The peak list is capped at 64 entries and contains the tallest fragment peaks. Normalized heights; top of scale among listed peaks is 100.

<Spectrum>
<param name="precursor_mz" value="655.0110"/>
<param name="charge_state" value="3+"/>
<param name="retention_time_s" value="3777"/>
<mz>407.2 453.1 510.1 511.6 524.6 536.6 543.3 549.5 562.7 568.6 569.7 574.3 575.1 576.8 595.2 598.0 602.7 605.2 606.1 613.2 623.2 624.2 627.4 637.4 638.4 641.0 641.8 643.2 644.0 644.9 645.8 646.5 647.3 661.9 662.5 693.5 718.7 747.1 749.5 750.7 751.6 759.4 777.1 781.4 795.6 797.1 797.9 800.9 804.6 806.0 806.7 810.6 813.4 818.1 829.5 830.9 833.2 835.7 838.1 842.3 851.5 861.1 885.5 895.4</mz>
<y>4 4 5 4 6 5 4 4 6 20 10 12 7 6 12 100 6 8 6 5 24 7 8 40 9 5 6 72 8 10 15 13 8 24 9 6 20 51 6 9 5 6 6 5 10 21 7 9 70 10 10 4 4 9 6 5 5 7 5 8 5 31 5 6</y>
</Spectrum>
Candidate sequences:
1. ELLDGLQGDSELHLQAPK 0.99
Modified residues: none
Chemical formula: C85H139N23O30
Error: +2.7 ppm
Bond coverage: 8 of 17
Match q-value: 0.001
Measured neutral mass: 1962.011 Da
Order taken from the database: E1-L2, G8-E11, H13-K18
Fragment assignments: y(11)++ (598.0) | y(12)++ (661.9) | y(6) (693.5) | y(13)++ (718.7) | y(14)++ (747.1) | y(15)-H2O++ (795.6) | y(15)++ (804.6) | y(7) (806.7) | y(16)++ (861.1)

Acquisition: The sample derives from Magallana gigas. The enzyme used for digestion was trypsin. The spectra were recorded with CID fragmentation. Fragments were measured at unit resolution, so match them within 0.5 m/z.